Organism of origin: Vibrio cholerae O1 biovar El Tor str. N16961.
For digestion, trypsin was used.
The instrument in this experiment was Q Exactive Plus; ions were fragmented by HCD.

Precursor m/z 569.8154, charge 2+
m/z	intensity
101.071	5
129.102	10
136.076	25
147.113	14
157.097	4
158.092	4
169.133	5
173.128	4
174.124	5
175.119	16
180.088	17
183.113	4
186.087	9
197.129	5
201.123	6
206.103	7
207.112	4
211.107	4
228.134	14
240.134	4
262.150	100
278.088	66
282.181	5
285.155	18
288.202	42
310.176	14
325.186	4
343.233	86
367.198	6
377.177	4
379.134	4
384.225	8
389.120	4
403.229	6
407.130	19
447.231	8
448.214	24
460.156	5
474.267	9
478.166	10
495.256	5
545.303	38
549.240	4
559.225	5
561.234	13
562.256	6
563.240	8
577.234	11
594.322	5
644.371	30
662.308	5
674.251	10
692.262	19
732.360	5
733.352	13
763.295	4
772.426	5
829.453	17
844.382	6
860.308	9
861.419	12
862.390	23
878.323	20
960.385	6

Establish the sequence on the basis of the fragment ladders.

The precursor m/z of 569.8154 at charge 2+ translates to a neutral mass of 1137.616 Da.

y series, C-terminal end first, starting from the mass of water plus a proton (19.018):
y1 175.119: +156.101 = R
y2 288.202: +113.083 = L/I
y3 403.229: +115.027 = D
y4 474.267: +71.038 = A
y5 545.303: +71.036 = A
y6 644.371: +99.068 = V
y7 772.426: +128.055 = Q
y8 829.453: +57.027 = G
Step from the last y ion to MH+: 309.17 = a stretch of undetermined residues

b-ion ladder, read starting at the N-terminus, from a single proton (1.007):
b ion 211.107: +210.100 = a stretch of undetermined residues
b ion 310.176: +99.069 = V
b ion 367.198: +57.022 = G
b ion 495.256: +128.058 = Q
b ion 594.322: +99.066 = V

Reading, N- to C-terminus: [210.100]VGQVAADLR (unresolved stretches are given as masses). Each L may be isoleucine.

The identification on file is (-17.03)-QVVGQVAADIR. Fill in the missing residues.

- (-17.03)-QV: calculated 210.100, observed 210.100
Whole peptide: calculated 1137.614 Da, measured 1137.616.

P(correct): 0.99
Assignments:
288.202: y2
545.303: y5
644.371: y6
285.155: VGQ internal
829.453: y8
175.119: y1
310.176: b3
474.267: y4
384.225: VVGQ internal
403.229: y3
367.198: b4
101.071: Imm-Q
495.256: b5
772.426: y7
282.181: a3
594.322: b6
158.092: y1-NH3
211.107: b2
183.113: a2